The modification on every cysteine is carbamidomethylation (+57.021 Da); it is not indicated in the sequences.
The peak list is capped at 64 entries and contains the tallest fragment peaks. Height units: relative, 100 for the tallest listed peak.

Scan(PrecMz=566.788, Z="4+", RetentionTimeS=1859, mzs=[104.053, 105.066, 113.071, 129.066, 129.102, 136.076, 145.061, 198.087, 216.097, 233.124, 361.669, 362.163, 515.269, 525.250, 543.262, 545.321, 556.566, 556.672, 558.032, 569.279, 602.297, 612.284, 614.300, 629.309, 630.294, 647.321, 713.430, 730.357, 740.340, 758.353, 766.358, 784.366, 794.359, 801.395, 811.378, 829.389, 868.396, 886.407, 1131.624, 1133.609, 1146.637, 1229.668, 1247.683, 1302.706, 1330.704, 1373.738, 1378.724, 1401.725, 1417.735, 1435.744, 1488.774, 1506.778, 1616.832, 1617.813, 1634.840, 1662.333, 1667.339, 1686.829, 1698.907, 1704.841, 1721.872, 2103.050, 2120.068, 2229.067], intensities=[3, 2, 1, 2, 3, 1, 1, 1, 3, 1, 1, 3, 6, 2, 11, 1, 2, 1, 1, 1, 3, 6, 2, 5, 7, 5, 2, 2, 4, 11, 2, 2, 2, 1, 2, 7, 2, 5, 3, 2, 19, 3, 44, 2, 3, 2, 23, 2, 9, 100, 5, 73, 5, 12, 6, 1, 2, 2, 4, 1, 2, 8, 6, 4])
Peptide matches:
1. GSNRGASQAGMTGYGRPRQIIS: 99%
Mods: none; Formula: C92H154N34O31S; Matched intensity: 87%; Bond coverage: 10 of 21; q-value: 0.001; Protein: Transgelin (TAGLN, Q01995); Organism: Homo sapiens; Observed mass: 2263.123 Da; Residues the ladder does not order: G1-S2, N3-A6, G13-R16, P17-R18, Q19-S22
Fragment matches: 713.43: y6; 1146.64: y10; 1247.68: y11 +T; 1378.72: y12 +M; 1435.74: y13 +G; 1506.78: y14 +A; 1634.84: y15 +Q; 1721.87: y16 +S; 2120.07: y20; 145.06: b2 +GS; 543.26: b6; 630.29: b7 +S; 758.35: b8 +Q; 829.39: b9 +A; 886.41: b10 +G; 602.30: b18^3+; 1229.67: y11-H2O; 1417.74: y13-H2O; 1488.77: y14-H2O; 1616.83: y15-H2O; 1617.81: y15-NH3; 1704.84: y16-NH3; 2103.05: y20-NH3; 525.25: b6-H2O; 612.28: b7-H2O; 740.34: b8-H2O; 811.38: b9-H2O; 868.40: b10-H2O; 515.27: a6; 730.36: a8; 801.40: a9; 129.07: int(GA); 198.09: int(SQ-H2O); 216.10: int(SQ); 104.05: imm. M; 136.08: imm. Y

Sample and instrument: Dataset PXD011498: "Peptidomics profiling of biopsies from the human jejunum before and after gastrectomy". The sample analysed here came from Homo sapiens. Conditions of this sample: material: jejunum biopsy tissue; extract: peptides, guanidine HCl homogenate, acetonitrile precipitation, HLB solid phase extraction, reduced and alkylated. Enzyme: none (no digestion step). The spectra were recorded on Q Exactive.